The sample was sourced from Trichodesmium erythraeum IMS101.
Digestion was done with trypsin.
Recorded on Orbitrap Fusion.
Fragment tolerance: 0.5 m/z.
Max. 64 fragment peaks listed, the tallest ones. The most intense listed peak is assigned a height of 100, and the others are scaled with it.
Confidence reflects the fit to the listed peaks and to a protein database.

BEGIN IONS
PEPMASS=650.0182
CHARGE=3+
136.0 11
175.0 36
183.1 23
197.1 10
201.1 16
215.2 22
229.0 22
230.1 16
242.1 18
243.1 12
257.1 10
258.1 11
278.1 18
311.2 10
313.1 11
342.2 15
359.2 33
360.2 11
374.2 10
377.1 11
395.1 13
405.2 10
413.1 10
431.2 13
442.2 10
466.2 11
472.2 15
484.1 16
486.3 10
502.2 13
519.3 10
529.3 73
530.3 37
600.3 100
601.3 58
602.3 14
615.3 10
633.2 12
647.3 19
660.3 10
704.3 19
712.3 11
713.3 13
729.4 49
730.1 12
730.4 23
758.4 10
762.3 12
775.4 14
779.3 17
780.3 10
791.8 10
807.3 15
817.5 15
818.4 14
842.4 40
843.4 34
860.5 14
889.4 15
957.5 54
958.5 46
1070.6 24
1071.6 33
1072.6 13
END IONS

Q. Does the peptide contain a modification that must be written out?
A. No modifications to list.

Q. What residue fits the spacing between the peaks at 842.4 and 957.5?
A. Taking the difference yields 115.1, in agreement with aspartate (D), residue mass 115.0.

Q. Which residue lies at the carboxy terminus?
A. Arginine, symbol R.

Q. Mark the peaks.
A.
175.0,y1
359.2,y3
472.2,y4
529.3,y5
600.3,y6
729.4,y7
842.4,y8
957.5,y9
1070.6,y10
431.2,b4
502.2,b5
779.3,b7
342.2,y3-NH3
413.1,b4-H2O
647.3,b6-H2O
762.3,b7-NH3
215.2,a2
136.0,imm Y
360.2,y3 isotope
780.3,b7 isotope

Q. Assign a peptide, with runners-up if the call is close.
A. EISTAYNVLDLEAGIALR
Confidence: 99%
Could also be: none